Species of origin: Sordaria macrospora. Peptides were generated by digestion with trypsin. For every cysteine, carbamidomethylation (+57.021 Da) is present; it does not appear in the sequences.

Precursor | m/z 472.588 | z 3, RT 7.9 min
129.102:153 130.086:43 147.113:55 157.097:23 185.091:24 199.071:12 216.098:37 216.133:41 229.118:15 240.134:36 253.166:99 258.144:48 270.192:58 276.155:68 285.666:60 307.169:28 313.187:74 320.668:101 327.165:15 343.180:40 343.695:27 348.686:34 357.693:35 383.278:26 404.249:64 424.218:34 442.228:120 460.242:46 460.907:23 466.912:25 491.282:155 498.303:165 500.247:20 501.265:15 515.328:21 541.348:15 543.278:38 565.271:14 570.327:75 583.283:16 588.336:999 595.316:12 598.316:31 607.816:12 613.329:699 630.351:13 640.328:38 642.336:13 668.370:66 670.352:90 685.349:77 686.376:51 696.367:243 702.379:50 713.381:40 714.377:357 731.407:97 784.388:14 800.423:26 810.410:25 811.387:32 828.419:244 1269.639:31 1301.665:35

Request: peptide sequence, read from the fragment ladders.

The precursor appears at m/z 472.588 with charge 3+; its neutral mass is 1414.742 Da.

y ions, from the C-terminus, starting at water plus a proton (19.018):
y1 147.113: +128.095 = K
y2 276.155: +129.042 = E
y3 404.249: +128.094 = K
y4 491.282: +87.033 = S
y5 588.336: +97.054 = P
y6 702.379: +114.043 = N
Taking the last y ion from MH+ leaves 713.37 = residues not identified by this step

b ions read from the N-terminal end; the starting point is a proton (1.007):
b2 270.192: +269.185 = perhaps L/I + R (order unknown)
b3 383.278: +113.086 = L/I
b4 498.303: +115.025 = D
b5 613.329: +115.026 = D
b6 714.377: +101.048 = T
b7 828.419: +114.042 = N
b ion 1269.639: +441.220 = residues not identified by this step
Last b -> MH+ - H2O (whole peptide): 128.10 = K

Reading, N- to C-terminus: <gap 269.185>LDDTNPSKEK (unresolved stretches are given as masses). Mass does not tell L from I, so L stands for either.

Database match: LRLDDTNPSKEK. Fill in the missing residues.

LR weighs 269.185, for the gap of 269.185.
The whole peptide comes to 1414.742 Da, against 1414.742 measured.

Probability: 0.99
Interpreted peaks: {"147.11": "y1", "276.16": "y2", "404.25": "y3", "491.28": "y4", "588.34": "y5", "702.38": "y6", "270.19": "b2", "383.28": "b3", "498.30": "b4", "613.33": "b5", "307.17": "b5++", "714.38": "b6", "357.69": "b6++", "828.42": "b7", "1269.64": "b11", "129.10": "y1-H2O", "130.09": "y1-NH3", "258.14": "y2-H2O", "570.33": "y5-H2O", "285.67": "y5-H2O++", "685.35": "y6-NH3", "343.18": "y6-NH3++", "565.27": "y10-NH3++", "253.17": "b2-NH3", "595.32": "b5-H2O", "696.37": "b6-H2O", "348.69": "b6-H2O++", "810.41": "b7-H2O", "811.39": "b7-NH3", "800.42": "a7", "466.91": "prec-NH3+++", "157.10": "internal-PS-CO", "185.09": "internal-PS", "216.10": "internal-TN", "216.13": "internal-SK", "229.12": "internal-LD", "313.19": "internal-PSK", "442.23": "internal-PSKE", "500.25": "internal-RLDD"}